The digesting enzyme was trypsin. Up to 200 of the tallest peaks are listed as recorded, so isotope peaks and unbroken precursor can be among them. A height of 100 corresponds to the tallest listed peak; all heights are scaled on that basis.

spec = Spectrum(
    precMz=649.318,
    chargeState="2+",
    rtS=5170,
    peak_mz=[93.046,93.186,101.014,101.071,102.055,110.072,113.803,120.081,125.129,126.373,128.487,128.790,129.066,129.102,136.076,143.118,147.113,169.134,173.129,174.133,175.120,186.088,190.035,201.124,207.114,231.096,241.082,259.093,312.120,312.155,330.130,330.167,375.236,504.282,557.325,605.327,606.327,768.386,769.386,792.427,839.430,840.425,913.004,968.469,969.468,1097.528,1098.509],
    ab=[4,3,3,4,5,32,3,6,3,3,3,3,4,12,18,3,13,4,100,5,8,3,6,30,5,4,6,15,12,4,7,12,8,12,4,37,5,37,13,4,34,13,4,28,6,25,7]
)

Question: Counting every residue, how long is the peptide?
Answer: 11 residues in total.

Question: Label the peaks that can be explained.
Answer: 102.055: immonium E; 136.076: immonium Y; 173.129: a2; 174.133: a2 M+1; 175.120: y1; 201.124: b2; 231.096: TE internal; 241.082: EE-H2O internal; 259.093: EE internal; 312.120: EEA-H2O internal; 312.155: b3-H2O; 330.130: EEA internal; 330.167: b3; 375.236: y3; 504.282: y4; 605.327: y5; 606.327: y5 M+1; 768.386: y6; 769.386: y6 M+1; 839.430: y7; 968.469: y8; 969.468: y8 M+1; 1097.528: y9

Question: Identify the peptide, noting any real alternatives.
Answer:
1. SLEEAYTETVR, 99%

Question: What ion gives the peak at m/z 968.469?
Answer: m/z 968.469 is assigned as y8, that is, the last 8 residues (EAYTETVR), charge 1+.

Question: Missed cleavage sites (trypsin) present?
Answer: Zero missed sites.

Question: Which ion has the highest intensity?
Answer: Assignment for m/z 173.129: a2, i.e. the first 2 residues (SL), charge 1+, minus CO.

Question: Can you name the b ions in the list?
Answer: b2 and b3.